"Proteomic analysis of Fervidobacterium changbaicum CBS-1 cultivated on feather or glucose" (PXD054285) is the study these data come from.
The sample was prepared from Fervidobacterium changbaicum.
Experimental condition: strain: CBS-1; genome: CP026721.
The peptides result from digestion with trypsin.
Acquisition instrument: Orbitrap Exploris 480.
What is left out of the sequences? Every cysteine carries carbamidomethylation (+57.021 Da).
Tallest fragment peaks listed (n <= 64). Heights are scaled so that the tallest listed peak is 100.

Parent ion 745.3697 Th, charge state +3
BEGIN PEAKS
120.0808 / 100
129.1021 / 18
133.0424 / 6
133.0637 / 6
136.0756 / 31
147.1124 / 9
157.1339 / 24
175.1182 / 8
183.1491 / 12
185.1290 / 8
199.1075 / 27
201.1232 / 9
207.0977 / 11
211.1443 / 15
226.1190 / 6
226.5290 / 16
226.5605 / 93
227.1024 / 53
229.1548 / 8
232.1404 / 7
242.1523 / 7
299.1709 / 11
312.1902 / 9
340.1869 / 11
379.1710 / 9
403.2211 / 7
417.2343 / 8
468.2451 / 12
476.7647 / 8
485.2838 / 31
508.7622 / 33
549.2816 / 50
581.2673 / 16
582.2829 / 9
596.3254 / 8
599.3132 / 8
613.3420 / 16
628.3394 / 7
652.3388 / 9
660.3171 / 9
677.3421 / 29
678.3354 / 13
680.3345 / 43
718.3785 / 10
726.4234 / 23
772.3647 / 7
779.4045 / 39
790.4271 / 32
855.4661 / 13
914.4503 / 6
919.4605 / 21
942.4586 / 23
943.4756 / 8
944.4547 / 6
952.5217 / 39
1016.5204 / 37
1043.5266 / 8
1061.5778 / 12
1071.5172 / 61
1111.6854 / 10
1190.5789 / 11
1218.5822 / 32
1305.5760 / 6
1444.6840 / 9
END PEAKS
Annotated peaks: 175.1182 y1 +R, 232.1404 y2 +G, 379.1710 y3 +M[Oxidation], 549.2816 y5 +GI, 677.3421 y6 +Q, 790.4271 y7 +L, 919.4605 y8 +E, 1016.5204 y9 +P, 508.7622 y9++, 581.2673 b6, 680.3345 b7 +V, 779.4045 b8 +V, 942.4586 b9 +Y, 1071.5172 b10 +E, 1218.5822 b11 +F, 1444.6840 b13 +PE, 485.2838 y5-CH4SO, 613.3420 y6-CH4SO, 660.3171 y6-NH3, 726.4234 y7-CH4SO, 855.4661 y8-CH4SO, 952.5217 y9-CH4SO, 476.7647 y9-CH4SO++, 652.3388 a7, 1190.5789 a11, 199.1075 int. PE-CO, 227.1024 int. PE, 242.1523 int. LQ, 299.1709 int. LQG, 340.1869 int. PEL, 468.2451 int. PELQ, 120.0808 Imm-F, 136.0756 Imm-Y
Proposed peptide: ADIGSHVVYEFPELQGIM[Oxidation]GR, 99%
Modifications: oxidation on M18; Monoisotopic mass: 2233.0838 Da; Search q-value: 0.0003; From protein: Glycine--tRNA ligase beta subunit (glyS, A0ABX5QR21); Residues: 388-407; Taxon: Fervidobacterium changbaicum; Measured neutral mass: 2233.087 Da; Order not fixed by the main ion series: A1-H6, G16-I17